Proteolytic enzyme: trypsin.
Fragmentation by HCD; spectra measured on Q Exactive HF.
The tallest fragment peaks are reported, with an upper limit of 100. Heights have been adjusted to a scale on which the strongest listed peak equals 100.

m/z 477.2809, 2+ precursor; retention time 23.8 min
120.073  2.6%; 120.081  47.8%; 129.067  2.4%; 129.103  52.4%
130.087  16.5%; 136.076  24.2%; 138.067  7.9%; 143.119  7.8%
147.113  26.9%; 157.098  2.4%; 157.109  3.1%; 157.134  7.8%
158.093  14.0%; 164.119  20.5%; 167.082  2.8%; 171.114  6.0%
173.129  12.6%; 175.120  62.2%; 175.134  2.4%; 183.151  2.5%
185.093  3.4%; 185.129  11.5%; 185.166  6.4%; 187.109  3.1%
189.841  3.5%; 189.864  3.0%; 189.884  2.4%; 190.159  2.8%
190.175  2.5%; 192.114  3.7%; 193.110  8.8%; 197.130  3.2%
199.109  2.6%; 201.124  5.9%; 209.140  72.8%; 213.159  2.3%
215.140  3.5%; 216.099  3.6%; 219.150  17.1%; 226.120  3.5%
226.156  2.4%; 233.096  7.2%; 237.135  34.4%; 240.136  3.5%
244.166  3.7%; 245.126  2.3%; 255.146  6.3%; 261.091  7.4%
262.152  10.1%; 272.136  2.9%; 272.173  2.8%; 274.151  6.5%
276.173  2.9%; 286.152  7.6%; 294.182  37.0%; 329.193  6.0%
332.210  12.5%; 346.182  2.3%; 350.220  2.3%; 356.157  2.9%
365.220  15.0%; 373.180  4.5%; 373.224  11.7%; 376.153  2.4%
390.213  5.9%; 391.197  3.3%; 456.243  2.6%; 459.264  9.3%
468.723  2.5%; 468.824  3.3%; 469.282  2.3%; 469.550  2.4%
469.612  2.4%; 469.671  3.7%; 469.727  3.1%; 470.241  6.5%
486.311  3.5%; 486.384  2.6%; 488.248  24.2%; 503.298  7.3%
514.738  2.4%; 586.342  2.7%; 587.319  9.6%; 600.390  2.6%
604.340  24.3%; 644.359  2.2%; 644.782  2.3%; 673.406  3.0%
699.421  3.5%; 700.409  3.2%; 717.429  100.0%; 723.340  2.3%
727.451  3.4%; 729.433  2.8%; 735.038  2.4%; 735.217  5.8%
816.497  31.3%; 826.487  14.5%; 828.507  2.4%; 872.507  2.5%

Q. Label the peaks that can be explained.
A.
175.12	y1+
390.21	y3+
503.30	y4+
604.34	y5+
717.43	y6+
816.50	y7+
237.14	b2+
350.22	b3+
157.11	y1-H2O+
158.09	y1-NH3+
286.15	y2-NH3+
587.32	y5-NH3+
699.42	y6-H2O+
332.21	b3-H2O+
209.14	a2+
173.13	int(LS-CO)
185.17	int(VI-CO)
197.13	int(IT-H2O)
201.12	int(LS)
213.16	int(VI)
215.14	int(IT)
216.10	int(SQ)

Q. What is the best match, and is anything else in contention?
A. HVITLSQR (99%)

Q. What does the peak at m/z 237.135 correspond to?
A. Ion: b2+. m/z: 237.135. Corresponds to the first 2 residues (HV), charge 1+.

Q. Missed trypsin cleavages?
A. Missed cleavages: none.

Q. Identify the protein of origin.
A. E3 ubiquitin-protein ligase Midline-1 (MID1, O15344), residues 61 to 68.

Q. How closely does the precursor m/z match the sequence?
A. By calculation the m/z is 477.2800, which means an error of +1.9 ppm.